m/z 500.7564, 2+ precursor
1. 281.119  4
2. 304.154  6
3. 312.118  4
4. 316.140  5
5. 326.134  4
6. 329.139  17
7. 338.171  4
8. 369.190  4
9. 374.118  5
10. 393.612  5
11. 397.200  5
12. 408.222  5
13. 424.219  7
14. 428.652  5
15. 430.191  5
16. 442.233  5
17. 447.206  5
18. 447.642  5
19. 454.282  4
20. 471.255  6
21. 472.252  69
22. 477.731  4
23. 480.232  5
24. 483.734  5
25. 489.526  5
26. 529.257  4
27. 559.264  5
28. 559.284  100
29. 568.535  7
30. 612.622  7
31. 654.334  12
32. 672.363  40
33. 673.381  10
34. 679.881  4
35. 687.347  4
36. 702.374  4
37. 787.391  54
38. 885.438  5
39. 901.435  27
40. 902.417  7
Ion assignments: y(4) 472.252, y(5) 559.284, y(6) 672.363, y(7) 787.391, y(8) 901.435, b(3) 329.139, b(4) 442.233, b(5) 529.257, b(3)-NH3 312.118, b(4)-H2O 424.219, internal NDLS 430.191
Rank 1: VNDLSPEAR
Confidence in the match: confident, 99%
Modified residues: none; Formula: C41H69N13O16; Monoisotopic mass: 999.4985 Da; Cleavages seen: 5 of 8; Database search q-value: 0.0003; Protein: DNA-directed RNA polymerase subunit Rpo1N (rpo1N, A0ABY6HPN1); Position in protein: 762-770; Residues whose order the peaks leave open: P6-R9

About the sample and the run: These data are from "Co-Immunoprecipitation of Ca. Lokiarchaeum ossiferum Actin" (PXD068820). The specimen is from Candidatus Lokiarchaeum ossiferum. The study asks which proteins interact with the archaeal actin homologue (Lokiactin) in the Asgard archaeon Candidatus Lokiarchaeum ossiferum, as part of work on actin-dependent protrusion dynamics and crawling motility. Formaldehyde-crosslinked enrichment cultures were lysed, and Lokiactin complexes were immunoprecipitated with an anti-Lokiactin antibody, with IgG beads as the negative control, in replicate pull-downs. Protein digestion was performed with trypsin. For these measurements the instrument was timsTOF HT.